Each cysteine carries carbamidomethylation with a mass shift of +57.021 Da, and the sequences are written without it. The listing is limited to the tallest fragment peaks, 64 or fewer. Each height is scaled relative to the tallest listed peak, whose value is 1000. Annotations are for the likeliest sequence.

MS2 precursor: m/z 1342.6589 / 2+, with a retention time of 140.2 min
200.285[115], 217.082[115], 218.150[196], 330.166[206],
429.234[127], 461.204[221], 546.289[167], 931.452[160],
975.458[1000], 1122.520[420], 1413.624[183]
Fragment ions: 975.458 = y(9)+; 1122.520 = y(10)+; 461.204 = b(4)+; 330.166 = int SEL; 218.150 = y(2)+; 931.452 = b(9)+; 429.234 = int SELV; 217.082 = int SE
ID: LMSELVSNGVQIYQFPTDDDTIAK (possible)
Measured neutral mass: 2683.303 Da

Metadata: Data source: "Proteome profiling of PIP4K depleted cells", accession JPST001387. organism=Homo sapiens. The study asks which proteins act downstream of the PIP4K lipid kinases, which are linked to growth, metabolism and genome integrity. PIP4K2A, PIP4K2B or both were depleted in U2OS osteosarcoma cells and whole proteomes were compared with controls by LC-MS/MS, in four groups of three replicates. Recorded for this sample: strain: U2OS; material: cells. Peptides were generated by digestion with trypsin. MS/MS acquired on Q Exactive.